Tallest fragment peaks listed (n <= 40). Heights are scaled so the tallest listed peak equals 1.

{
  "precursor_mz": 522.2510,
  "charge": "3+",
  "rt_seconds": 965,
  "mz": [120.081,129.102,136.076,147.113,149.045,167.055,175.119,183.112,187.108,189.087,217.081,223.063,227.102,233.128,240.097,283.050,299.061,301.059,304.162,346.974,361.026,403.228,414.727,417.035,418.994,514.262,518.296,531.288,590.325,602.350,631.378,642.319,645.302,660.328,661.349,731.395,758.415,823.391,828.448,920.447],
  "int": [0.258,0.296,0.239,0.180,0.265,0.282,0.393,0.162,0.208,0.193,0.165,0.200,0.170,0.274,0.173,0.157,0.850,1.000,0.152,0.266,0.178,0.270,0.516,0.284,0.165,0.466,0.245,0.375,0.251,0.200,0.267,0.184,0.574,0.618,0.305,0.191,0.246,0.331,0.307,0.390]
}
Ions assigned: 175.12 = y1 +R, 304.16 = y2 +E, 403.23 = y3 +V, 531.29 = y4 +Q, 660.33 = y5 +E, 823.39 = y6 +Y, 920.45 = y7 +P, 514.26 = b4, 645.30 = b5 +M, 642.32 = y5-H2O, 120.08 = b2-H2O 2+, 136.08 = Y immonium
Best candidate: KQQEMPYEQVER
Assignment confidence: 0.99
Close rivals: none
Elemental formula: C66H105N19O23S | Theoretical neutral mass: 1563.7351 Da | Precursor mass error: -2.5 ppm | Explained intensity: 35% | Taxon: Drosophila melanogaster

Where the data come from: Sample organism: Drosophila melanogaster. Conditions of this sample: material: larval hemolymph; genotype: fat body Mgat2-V5-TurboID (Golgi-targeted); treatment: wing disc ablation. Digestion was done with trypsin. Fragmentation by HCD; spectra measured on Q Exactive.